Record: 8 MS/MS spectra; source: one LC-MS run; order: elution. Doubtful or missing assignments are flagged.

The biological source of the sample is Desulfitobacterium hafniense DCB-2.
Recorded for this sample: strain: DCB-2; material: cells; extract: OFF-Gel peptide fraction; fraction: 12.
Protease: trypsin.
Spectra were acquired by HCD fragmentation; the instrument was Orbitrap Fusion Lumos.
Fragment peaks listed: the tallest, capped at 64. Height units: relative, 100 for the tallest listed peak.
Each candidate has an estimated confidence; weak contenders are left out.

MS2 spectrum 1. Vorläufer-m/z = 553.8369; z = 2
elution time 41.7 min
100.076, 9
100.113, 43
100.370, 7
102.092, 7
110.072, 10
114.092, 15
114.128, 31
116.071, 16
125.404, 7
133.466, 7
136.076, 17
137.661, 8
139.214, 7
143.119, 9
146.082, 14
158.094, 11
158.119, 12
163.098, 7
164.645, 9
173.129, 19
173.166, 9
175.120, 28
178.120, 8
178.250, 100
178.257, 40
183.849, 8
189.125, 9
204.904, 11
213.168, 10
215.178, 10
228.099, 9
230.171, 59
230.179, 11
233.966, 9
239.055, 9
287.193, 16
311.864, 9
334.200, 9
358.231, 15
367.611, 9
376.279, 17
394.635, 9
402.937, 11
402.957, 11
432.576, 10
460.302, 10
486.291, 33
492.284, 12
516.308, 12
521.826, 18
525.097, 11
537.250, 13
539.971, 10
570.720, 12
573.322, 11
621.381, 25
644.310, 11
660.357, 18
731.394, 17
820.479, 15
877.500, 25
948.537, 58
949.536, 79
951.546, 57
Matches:
1. (+229.16)-GAQSSAK(+229.16) [90%]
Formula: C41[13C]8H85N11[15N]2O15; Protein's organism: Desulfitobacterium hafniense; Precursor neutral mass: 1105.659 Da
Labelled peaks: y1 (376.279), y4 (621.381), y6 (820.479), b1 (287.193), b2 (358.231), b3 (486.291), b4 (573.322), b5 (660.357), b6 (731.394), whole tag (230.171)

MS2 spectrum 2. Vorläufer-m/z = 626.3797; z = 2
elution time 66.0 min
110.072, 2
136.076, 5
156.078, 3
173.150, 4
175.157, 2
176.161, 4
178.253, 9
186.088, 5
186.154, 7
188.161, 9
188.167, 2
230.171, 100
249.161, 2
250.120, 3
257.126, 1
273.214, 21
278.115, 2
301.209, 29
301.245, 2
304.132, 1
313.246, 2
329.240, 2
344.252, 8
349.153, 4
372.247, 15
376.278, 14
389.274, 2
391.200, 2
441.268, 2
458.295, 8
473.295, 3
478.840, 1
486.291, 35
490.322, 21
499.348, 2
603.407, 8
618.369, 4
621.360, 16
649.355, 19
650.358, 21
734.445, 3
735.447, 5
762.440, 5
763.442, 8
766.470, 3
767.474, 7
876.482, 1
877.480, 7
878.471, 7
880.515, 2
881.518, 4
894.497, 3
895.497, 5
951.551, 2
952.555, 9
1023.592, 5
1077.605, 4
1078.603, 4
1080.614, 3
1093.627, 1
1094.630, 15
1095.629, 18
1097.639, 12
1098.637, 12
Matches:
1. (+229.16)-AANYINK(+229.16) [99%]
Formula: C51[13C]8H96N12[15N]2O15; Protein's organism: Desulfitobacterium hafniense; Precursor neutral mass: 1250.745 Da
Labelled peaks: y1 (376.278), y2 (490.322), y3 (603.407), y4 (766.470), y5 (880.515), y6 (951.551), b1 (301.209), b2 (372.247), b3 (486.291), b4 (649.355), b5 (762.440), b6 (876.482), y2-NH3 (473.295), a1 (273.214), a2 (344.252), a3 (458.295), a4 (621.360), a5 (734.445), int. ANY (349.153), int. NYI (391.200), imm Y (136.076), whole tag (230.171)

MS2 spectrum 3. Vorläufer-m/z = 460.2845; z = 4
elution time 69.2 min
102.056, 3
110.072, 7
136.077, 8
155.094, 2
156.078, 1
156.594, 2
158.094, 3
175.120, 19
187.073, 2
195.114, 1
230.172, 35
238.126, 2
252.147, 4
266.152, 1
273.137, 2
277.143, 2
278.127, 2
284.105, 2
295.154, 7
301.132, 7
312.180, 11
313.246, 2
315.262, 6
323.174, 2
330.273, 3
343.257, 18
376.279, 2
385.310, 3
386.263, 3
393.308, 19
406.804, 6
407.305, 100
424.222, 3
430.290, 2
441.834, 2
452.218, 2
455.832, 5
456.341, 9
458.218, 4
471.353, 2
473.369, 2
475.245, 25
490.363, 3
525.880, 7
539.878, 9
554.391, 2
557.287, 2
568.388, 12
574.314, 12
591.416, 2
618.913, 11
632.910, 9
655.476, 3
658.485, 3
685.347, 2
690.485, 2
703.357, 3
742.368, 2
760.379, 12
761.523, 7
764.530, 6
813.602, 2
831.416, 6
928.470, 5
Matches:
1. (+229.16)-IIK(+229.16)PPAGEVYHR [99%]
Formula: C80[13C]8H142N20[15N]2O20; Protein's organism: Desulfitobacterium hafniense; Precursor neutral mass: 1837.109 Da
Labelled peaks: y1 (175.120), y2 (312.180), y2^2 (156.594), y3 (475.245), y3^2 (238.126), y4 (574.314), y5 (703.357), y6 (760.379), y7 (831.416), y8 (928.470), b1 (343.257), b2 (456.341), b3 (813.602), b3^2 (407.305), b4^2 (455.832), b6^2 (539.878), b7^2 (568.388), b8^2 (632.910), y1-NH3 (158.094), y2-NH3 (295.154), y3-NH3 (458.218), y4-NH3 (557.287), y5-H2O (685.347), y6-H2O (742.368), a1 (315.262), int. GE (187.073), int. PP (195.114), int. PPA (266.152), int. YH-CO (273.137), int. YH (301.132), int. PPAG (323.174), int. PPAGE (452.218), int. IK(+229.16) (471.353), imm E (102.056), imm H (110.072), imm Y (136.077), whole tag (230.172)

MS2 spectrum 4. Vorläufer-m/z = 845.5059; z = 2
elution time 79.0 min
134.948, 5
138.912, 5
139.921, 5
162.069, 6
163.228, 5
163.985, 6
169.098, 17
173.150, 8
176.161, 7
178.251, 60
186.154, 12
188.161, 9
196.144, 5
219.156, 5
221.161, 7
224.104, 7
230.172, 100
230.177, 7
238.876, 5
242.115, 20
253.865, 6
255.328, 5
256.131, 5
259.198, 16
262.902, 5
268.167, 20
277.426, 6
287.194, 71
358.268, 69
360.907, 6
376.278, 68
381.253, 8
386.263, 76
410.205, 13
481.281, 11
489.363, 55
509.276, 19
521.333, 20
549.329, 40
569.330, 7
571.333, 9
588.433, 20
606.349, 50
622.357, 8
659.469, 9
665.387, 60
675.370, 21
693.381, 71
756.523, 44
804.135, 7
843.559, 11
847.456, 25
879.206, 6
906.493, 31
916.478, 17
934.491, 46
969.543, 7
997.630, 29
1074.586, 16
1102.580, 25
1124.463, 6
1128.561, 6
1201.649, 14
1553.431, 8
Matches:
1. (+229.16)-GVYGSPGSPAVIK(+229.16) [99%]
Formula: C72[13C]8H130N16[15N]2O21; Protein's organism: Desulfitobacterium hafniense; Precursor neutral mass: 1688.997 Da
Labelled peaks: y1 (376.278), y2 (489.363), y3 (588.433), y4 (659.469), y5 (756.523), y6 (843.559), y8 (997.630), b1 (287.194), b2 (386.263), b3 (549.329), b4 (606.349), b5 (693.381), b7 (847.456), b8 (934.491), b10 (1102.580), b11 (1201.649), b5-H2O (675.370), b8-H2O (916.478), a1 (259.198), a2 (358.268), a3 (521.333), a5 (665.387), a8 (906.493), a10 (1074.586), int. PA (169.098), int. GSP-H2O (224.104), int. GSP (242.115), int. SPA (256.131), int. PAV (268.167), int. PAVI (381.253), int. PGSPA (410.205), int. PGSPAV (509.276), whole tag (230.172)

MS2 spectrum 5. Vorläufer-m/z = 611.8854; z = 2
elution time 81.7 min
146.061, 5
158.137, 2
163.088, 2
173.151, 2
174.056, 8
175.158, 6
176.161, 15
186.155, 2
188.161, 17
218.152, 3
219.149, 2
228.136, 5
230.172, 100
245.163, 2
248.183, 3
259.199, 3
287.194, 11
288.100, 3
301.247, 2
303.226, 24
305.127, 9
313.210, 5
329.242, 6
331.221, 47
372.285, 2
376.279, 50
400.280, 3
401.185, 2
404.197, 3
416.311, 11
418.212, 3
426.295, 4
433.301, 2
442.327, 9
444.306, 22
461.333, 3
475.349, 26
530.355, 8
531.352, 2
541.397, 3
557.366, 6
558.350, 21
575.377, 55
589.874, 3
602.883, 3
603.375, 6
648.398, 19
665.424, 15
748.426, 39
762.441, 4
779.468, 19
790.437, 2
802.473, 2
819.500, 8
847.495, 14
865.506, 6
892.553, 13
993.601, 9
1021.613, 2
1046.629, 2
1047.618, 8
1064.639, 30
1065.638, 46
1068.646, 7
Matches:
1. (+229.16)-TFAVAQK(+229.16) [45%]
Precursor neutral mass: 1221.756 Da
Labelled peaks: y1 (376.279), y3 (575.377), y6 (892.553), b1 (331.221), b4 (648.398), b6 (847.495), y3-H2O (557.366), y3-NH3 (558.350), a1 (303.226), a6 (819.500), precursor-H2O^2 (602.883), precursor-NH3^2 (603.375), whole tag (230.172)

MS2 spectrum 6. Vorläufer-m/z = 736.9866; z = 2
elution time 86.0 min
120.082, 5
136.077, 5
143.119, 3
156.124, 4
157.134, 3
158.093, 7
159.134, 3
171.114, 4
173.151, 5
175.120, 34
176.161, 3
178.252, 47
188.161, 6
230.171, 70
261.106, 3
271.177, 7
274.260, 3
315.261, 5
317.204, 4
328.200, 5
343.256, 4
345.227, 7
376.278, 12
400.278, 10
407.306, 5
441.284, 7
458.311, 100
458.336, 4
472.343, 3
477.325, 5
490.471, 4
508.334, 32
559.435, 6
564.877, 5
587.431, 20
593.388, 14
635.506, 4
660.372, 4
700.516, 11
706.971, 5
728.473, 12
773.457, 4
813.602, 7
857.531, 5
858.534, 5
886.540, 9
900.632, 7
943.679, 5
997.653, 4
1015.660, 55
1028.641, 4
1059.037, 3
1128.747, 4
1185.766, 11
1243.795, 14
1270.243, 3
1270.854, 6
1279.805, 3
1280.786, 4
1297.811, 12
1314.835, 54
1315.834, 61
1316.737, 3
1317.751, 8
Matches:
1. (+229.16)-K(+229.16)IISDLGLR [99%]
Formula: C61[13C]8H123N15[15N]2O17; Protein's organism: Desulfitobacterium hafniense; Precursor neutral mass: 1471.959 Da
Labelled peaks: y1 (175.120), y3 (345.227), y4 (458.311), y6 (660.372), y7 (773.457), y8 (886.540), b1 (587.431), b2 (700.516), b3 (813.602), b4 (900.632), b5 (1015.660), b5^2 (508.334), b6 (1128.747), b6^2 (564.877), b7 (1185.766), b7^2 (593.388), y1-NH3 (158.093), y2-NH3 (271.177), y3-NH3 (328.200), y4-NH3 (441.284), b5-H2O (997.653), a1 (559.435), precursor-NH3^2 (728.473), int. LG-CO (143.119), int. LG (171.114), whole tag (230.171)

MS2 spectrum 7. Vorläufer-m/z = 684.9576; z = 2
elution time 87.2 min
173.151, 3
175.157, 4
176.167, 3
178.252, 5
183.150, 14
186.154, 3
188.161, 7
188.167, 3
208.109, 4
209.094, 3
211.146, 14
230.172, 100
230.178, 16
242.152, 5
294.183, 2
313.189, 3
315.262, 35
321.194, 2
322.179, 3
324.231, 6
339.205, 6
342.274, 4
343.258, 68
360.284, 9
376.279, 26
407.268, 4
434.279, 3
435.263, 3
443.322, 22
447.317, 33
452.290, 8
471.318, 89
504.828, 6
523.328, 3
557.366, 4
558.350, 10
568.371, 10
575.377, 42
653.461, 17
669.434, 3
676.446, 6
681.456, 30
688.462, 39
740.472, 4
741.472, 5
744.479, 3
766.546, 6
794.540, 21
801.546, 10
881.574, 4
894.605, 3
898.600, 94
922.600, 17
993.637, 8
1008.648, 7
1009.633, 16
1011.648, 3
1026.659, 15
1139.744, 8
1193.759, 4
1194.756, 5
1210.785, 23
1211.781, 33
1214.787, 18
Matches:
1. (+229.16)-LQPIIQAK(+229.16) [99%]
Formula: C58[13C]8H115N13[15N]2O15; Protein's organism: Desulfitobacterium hafniense; Precursor neutral mass: 1367.901 Da
Labelled peaks: y1 (376.279), y2 (447.317), y3 (575.377), y4 (688.462), y5 (801.546), y6 (898.600), y7 (1026.659), b1 (343.258), b2 (471.318), b3 (568.371), b4 (681.456), b5 (794.540), b6 (922.600), b7 (993.637), y3-H2O (557.366), y3-NH3 (558.350), y6-NH3 (881.574), y7-NH3 (1009.633), a1 (315.262), a2 (443.322), a4 (653.461), a5 (766.546), a6 (894.605), precursor-NH3^2 (676.446), int. PI-CO (183.150), int. PI (211.146), int. IQ (242.152), int. IQA (313.189), int. PII (324.231), int. QPI (339.205), int. QPII (452.290), int. PIIQA (523.328), whole tag (230.172)

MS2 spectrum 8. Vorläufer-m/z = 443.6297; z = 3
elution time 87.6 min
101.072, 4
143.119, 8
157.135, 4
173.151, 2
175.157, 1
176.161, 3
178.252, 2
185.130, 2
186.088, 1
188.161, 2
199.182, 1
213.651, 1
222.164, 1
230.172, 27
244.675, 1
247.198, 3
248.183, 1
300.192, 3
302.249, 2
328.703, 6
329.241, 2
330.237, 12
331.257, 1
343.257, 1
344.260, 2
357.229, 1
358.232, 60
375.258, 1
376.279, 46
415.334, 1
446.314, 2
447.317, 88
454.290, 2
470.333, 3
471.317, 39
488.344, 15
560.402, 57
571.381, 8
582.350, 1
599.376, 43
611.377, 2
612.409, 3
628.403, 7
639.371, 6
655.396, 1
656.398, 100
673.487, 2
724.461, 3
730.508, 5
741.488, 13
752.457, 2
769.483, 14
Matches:
1. (+229.16)-QLQGILAK(+229.16) [99%]
Formula: C55[13C]8H111N13[15N]2O15; Protein's organism: Desulfitobacterium hafniense; Precursor neutral mass: 1327.867 Da
Labelled peaks: y1 (376.279), y2 (447.317), y3 (560.402), y4 (673.487), y5 (730.508), b1 (358.232), b2 (471.317), b3 (599.376), b4 (656.398), b5 (769.483), b2-NH3 (454.290), b3-NH3 (582.350), b4-NH3 (639.371), b5-NH3 (752.457), a1 (330.237), a3 (571.381), a4 (628.403), a5 (741.488), int. LA-CO (157.135), int. LA (185.130), int. QG (186.088), imm Q (101.072), whole tag (230.172)